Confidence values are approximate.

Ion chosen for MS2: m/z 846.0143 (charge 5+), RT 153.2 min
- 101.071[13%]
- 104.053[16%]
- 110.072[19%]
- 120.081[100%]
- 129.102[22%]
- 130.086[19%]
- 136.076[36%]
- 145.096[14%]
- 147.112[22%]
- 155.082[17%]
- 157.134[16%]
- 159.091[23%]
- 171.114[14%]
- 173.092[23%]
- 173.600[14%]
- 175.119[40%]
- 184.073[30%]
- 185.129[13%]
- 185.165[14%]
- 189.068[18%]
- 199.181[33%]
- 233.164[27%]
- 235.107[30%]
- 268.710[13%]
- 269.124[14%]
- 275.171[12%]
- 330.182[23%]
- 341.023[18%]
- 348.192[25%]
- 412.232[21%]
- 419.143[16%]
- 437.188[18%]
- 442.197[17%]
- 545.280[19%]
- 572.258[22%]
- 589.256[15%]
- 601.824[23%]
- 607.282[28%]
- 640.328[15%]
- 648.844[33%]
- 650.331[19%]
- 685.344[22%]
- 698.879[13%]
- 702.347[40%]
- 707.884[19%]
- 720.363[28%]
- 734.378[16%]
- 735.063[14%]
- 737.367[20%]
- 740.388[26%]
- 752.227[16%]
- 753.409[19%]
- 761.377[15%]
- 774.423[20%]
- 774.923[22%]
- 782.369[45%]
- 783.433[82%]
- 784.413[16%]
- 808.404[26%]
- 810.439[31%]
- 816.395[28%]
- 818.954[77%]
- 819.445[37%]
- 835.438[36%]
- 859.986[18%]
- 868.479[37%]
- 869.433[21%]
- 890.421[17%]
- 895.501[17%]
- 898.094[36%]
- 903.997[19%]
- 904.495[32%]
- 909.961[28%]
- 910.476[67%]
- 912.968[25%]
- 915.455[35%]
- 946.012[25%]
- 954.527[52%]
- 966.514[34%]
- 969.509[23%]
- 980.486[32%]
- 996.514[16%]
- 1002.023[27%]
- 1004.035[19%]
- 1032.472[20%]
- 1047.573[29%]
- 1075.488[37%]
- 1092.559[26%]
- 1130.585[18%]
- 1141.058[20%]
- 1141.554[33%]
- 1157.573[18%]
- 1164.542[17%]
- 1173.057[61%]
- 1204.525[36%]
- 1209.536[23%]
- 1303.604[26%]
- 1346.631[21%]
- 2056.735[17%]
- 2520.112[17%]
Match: ATESAFIASTDDVLISFLPLAHM[Oxidation]FETVVEC[Carbamidomethyl]VMLC[Carbamidomethyl]HGAK, probability 90%
Modified residues: oxidation on M23, carbamidomethylation on C30 and carbamidomethylation on C34; Calculated mass: 4225.0244 Da; Precursor error: +2.5 ppm; Bond coverage: 18 of 37; Protein match: Long-chain-fatty-acid--CoA ligase 1 (Acsl1, P41216); Protein positions: 304-341; Species: Mus musculus; Observed mass: 4225.035 Da; Residues whose order the peaks leave open: A1-T2, E3-F6, A8-D12, V13-I15, S16-L18, P19-A21, H22-M23, F24-V27, G36-A37
What each peak is:
mz,ion
104.053,imm(M)
110.072,imm(H)
120.081,imm(F)
129.102,y1-H2O
130.086,y1-NH3
145.096,a2
147.112,y1
155.082,b2-H2O
173.092,b2
275.171,y3
330.182,internal-ISF-H2O
348.192,internal-ISF
412.232,y4
419.143,internal-STDD
442.197,b5-H2O
572.258,y5
589.256,b6-H2O
607.282,b6
685.344,y6
702.347,b7-H2O
720.363,b7
782.369,y20^3
816.395,y7
890.421,y15^2
898.094,y23^3
915.455,y8
1032.472,y17^2
1075.488,y9
1141.058,y20-CH4SO^2
1141.554,y20-CH4SO^2 13C
1164.542,y20-NH3^2
1173.057,y20^2
1204.525,y10
1209.536,b12
1303.604,y11
1346.631,y23^2

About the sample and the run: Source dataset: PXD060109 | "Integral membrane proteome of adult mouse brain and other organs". organism=Mus musculus. Sample details: genotype: wild type; material: heart; extract: integral membrane fraction (carbonate-extracted); time: adult. Protease for the digest: trypsin.